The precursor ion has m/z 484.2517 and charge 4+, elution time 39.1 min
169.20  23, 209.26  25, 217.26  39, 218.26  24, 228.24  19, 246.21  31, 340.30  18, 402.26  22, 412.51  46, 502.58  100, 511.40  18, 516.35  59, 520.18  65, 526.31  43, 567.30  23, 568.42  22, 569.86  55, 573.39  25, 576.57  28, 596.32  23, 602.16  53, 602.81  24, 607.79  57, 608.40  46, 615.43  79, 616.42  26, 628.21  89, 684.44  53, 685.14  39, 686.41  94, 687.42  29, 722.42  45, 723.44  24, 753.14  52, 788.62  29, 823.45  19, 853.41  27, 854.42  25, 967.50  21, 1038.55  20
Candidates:
* INMAHLCIAGSHAVNGVAR	secure
Elemental formula: C81H136N28O23S2 | Theoretical neutral mass: 1932.9775 Da | Matched intensity: 68% | Cleavages seen: 14 of 18
Fragment assignments:
mz,ion
246.21,y2 +AR
402.26,y4 +GV
516.35,y5 +N
615.43,y6 +V
686.41,y7 +A
823.45,y8 +H
412.51,y8^2+
1038.55,y11 +AGS
520.18,y11^2+
576.57,y12^2+ +I
628.21,y13^2+ +C
684.44,y14^2+ +L
753.14,y15^2+ +H
502.58,y15^3+
788.62,y16^2+ +A
526.31,y16^3+
569.86,y17^3+ +M
607.79,y18^3+ +N
567.30,b5
228.24,b2 or y2-18
967.50,y10 or b9
616.42,y6 isotope
687.42,y7 isotope

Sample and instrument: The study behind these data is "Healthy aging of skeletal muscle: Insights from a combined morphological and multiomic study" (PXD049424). Sampled organism(s): Homo sapiens. Experimental condition: material: skeletal muscle biopsy; clinical group: healthy (no neuromuscular disorder); extract: whole tissue protein lysate, tryptic digest. Proteins were digested with trypsin. Fragmentation by HCD; spectra measured on Orbitrap Fusion Lumos. Expect fragment mass errors of up to 0.5 m/z.